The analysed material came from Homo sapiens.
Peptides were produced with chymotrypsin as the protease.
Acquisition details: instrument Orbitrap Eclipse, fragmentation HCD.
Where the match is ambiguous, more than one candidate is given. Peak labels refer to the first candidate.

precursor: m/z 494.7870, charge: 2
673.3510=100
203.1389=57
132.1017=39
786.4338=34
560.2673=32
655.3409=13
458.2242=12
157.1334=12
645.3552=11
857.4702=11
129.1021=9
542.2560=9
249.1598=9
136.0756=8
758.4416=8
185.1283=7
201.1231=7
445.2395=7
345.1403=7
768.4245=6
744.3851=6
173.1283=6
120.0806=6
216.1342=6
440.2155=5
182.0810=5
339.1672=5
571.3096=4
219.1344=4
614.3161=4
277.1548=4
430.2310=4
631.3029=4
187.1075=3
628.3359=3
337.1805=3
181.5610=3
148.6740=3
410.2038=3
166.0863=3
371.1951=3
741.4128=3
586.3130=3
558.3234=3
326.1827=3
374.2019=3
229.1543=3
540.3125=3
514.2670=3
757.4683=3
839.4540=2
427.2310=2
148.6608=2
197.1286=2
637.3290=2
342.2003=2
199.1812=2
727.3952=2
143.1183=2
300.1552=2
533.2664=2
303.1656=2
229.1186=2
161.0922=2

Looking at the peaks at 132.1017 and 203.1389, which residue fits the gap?
Observed 71.0372, residue mass 71.0371, matched to alanine (A).

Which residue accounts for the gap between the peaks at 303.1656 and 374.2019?
The match is alanine (A): gap 71.0363, residue mass 71.0371.

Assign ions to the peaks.
132.10 y1 +L, 203.14 y2 +A, 216.13 b2 +SK, 303.17 b3 +S, 374.20 b4 +A, 445.24 b5 +A, 560.27 b6 +D, 673.35 b7 +I, 337.18 b7++, 786.43 b8 +I, 857.47 b9 +A, 185.13 y2-H2O, 427.23 b5-H2O, 542.26 b6-H2O, 655.34 b7-H2O, 768.42 b8-H2O, 839.45 b9-H2O, 645.36 a7, 758.44 a8, 201.12 int DI-CO, 229.12 int DI, 300.16 int ADI, 342.20 int DII, 345.14 int SAAD, 371.20 int AADI

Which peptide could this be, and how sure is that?
SKSAADIIAL (almost certain)

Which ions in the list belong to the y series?
y1 and y2.

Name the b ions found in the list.
b2, b3, b4, b5, b6, b7, b8 and b9.

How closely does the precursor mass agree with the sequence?
m/z (calc) = 494.7873; error = -0.6 ppm.

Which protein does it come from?
Dihydropyrimidinase-related protein 1 (CRMP1, Q14194), residues 257 to 266.